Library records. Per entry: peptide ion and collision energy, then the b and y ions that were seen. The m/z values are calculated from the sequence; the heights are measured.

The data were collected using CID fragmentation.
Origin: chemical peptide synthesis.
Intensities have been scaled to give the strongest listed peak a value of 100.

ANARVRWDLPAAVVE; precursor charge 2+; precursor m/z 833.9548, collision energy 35
	247.129=1% y2
	413.226=4% b4
	485.254=36% b8++
	512.294=2% b5
	541.796=9% b9++
	585.324=11% y6
	590.323=4% b10++
	625.841=7% b11++
	661.360=38% b12++
	668.395=10% b6
	698.408=54% y7
	705.896=2% y12++
	710.894=68% b13++
	741.415=6% y13++
	760.428=78% b14++
	798.436=4% y14++
	813.435=2% y8
	854.474=3% b7
	969.501=100% b8
	1082.585=15% b9
	1155.616=3% y10
	1254.684=4% y11
	1321.712=1% b12

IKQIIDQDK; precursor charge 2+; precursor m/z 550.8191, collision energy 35
	242.186=31% b2
	262.140=4% y2
	370.245=31% b3
	390.198=25% y3
	477.766=2% b8++
	483.329=17% b4
	494.277=51% y8++
	505.225=35% y4
	596.413=17% b5
	618.309=44% y5
	711.440=39% b6
	731.393=58% y6
	839.499=4% b7
	859.452=100% y7
	954.525=15% b8
	987.547=2% y8

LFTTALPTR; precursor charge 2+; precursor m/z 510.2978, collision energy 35
	261.160=27% b2
	362.207=17% b3
	373.219=50% y3
	380.222=7% y7++
	463.255=7% b4
	486.303=63% y4
	534.292=23% b5
	557.341=27% y5
	647.376=30% b6
	658.388=27% y6
	759.436=100% y7

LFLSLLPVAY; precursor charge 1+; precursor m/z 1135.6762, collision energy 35
	374.244=3% b3
	449.239=74% y4
	461.276=5% b4
	562.324=26% y5
	574.360=38% b5
	675.408=3% y6
	687.444=100% b6
	762.440=4% y7
	784.497=5% b7
	875.524=7% y8
	883.565=32% b8
	954.602=79% b9

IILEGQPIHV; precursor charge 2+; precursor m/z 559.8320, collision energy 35
	227.175=28% b2
	255.145=4% y2
	340.259=9% b3
	446.748=44% y8++
	465.282=47% y4
	469.302=17% b4
	501.293=15% b9++
	503.290=8% y9++
	526.324=5% b5
	593.341=4% y5
	650.362=46% y6
	654.382=26% b6
	779.405=37% y7
	864.519=3% b8
	892.489=100% y8
	1001.578=2% b9
	1005.573=1% y9

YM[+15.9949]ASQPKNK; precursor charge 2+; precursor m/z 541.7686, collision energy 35
	261.156=11% y2
	311.106=33% b2
	382.143=14% b3
	386.719=8% y7++
	460.237=25% y8++
	468.716=14% b8++
	469.175=19% b4
	486.303=69% y4
	597.234=25% b5
	614.362=6% y5
	701.394=28% y6
	772.431=100% y7
	822.381=6% b7
	919.467=3% y8
	936.424=8% b8

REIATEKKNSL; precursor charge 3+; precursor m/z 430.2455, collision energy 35
	219.134=9% y2
	286.151=45% b2
	295.187=55% y5++
	350.685=27% b6++
	399.235=55% b3
	410.232=45% y7++
	414.732=100% b7++
	461.272=27% y4
	470.272=91% b4
	478.780=27% b8++
	502.293=9% y9++
	535.801=45% b9++
	571.320=36% b5
	579.317=73% b10++
	589.367=45% y5
	700.362=45% b6
	718.409=18% y6

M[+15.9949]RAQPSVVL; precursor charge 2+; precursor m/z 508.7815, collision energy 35
	231.170=13% y2
	393.700=16% b7++
	435.264=3% y8++
	443.234=100% b8++
	503.239=7% b4
	514.324=3% y5
	687.324=1% b6
	786.393=34% b7
	885.461=5% b8

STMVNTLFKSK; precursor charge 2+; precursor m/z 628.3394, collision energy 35
	189.087=2% b2
	234.145=11% y2
	320.127=11% b3
	362.240=11% y3
	419.196=9% b4
	468.779=9% y8++
	509.308=28% y4
	511.771=2% b9++
	533.239=3% b5
	534.299=60% y9++
	555.287=2% b10++
	584.823=20% y10++
	622.392=7% y5
	723.440=27% y6
	747.371=3% b7
	837.483=100% y7
	894.439=5% b8
	936.551=50% y8
	1022.534=3% b9
	1067.592=25% y9
	1109.566=10% b10

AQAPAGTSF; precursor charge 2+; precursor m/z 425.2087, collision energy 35
	166.086=38% y1
	200.103=16% b2
	253.118=37% y2
	271.140=60% b3
	354.166=18% y3
	368.193=8% b4
	411.187=22% y4
	439.230=21% b5
	482.225=13% y5
	496.251=25% b6
	579.277=100% y6
	597.299=45% b7
	650.314=6% y7
	684.331=62% b8

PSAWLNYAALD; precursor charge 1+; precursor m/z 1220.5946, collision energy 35
	442.208=3% b4
	555.293=10% b5
	666.309=2% y6
	669.336=9% b6
	779.393=3% y7
	832.399=28% b7
	903.436=22% b8
	965.473=3% y8
	974.473=54% b9
	1036.510=2% y9
	1087.557=100% b10

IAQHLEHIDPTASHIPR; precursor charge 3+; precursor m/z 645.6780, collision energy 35
	272.172=7% y2
	305.177=4% y5++
	313.187=4% b3
	340.696=5% y6++
	385.256=7% y3
	391.219=7% y7++
	415.219=11% b7++
	439.746=100% y8++
	450.246=4% b4
	471.761=11% b8++
	497.259=11% y9++
	522.315=7% y4
	529.275=65% b9++
	553.801=12% y10++
	563.330=9% b5
	577.801=5% b10++
	609.347=21% y5
	622.331=12% y11++
	628.325=46% b11++
	663.844=4% b12++
	680.384=14% y6
	686.852=12% y12++
	692.373=5% b6
	707.360=2% b13++
	743.394=9% y13++
	775.889=5% b14++
	811.924=26% y14++
	829.432=11% b7
	832.431=9% b15++
	875.953=11% y15++
	878.484=54% y8
	880.958=7% b16++
	911.471=5% y16++
	942.516=7% b8
	993.511=14% y9
	1057.542=44% b9
	1106.595=2% y10